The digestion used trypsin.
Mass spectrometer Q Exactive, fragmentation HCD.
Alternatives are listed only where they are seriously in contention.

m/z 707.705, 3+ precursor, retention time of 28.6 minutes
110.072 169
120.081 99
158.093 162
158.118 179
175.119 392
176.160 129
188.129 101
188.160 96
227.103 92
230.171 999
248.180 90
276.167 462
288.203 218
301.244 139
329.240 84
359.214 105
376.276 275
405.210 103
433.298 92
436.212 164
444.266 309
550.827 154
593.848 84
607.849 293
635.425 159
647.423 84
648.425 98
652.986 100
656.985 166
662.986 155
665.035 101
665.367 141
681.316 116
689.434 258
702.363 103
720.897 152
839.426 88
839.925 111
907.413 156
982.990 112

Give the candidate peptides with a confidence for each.
(+229.16)-VDK(+229.16)GAGNNPEFEETR
Certainty: 0.99

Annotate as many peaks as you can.
175.12 y1 +R, 276.17 y2 +T, 405.21 y3 +E, 681.32 y5 +FE, 907.41 y7 +PE, 839.43 y13^2, 329.24 b1 +(+229.16)-V, 444.27 b2 +D, 550.83 b7^2, 607.85 b8^2 +N, 720.90 b10^2 +PE, 158.09 y1-17, 301.24 a1, 120.08 immonium F, 230.17 whole tag, 839.93 y13^2 iso1

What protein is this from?
LIM domain-containing protein 1 (Limd1, Q9QXD8), residues 31 to 45.

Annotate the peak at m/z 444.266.
At m/z 444.266: b2, corresponding to the first 2 residues (VD), charge 1+.

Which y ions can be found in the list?
y1, y2, y3, y5, y7 and y13.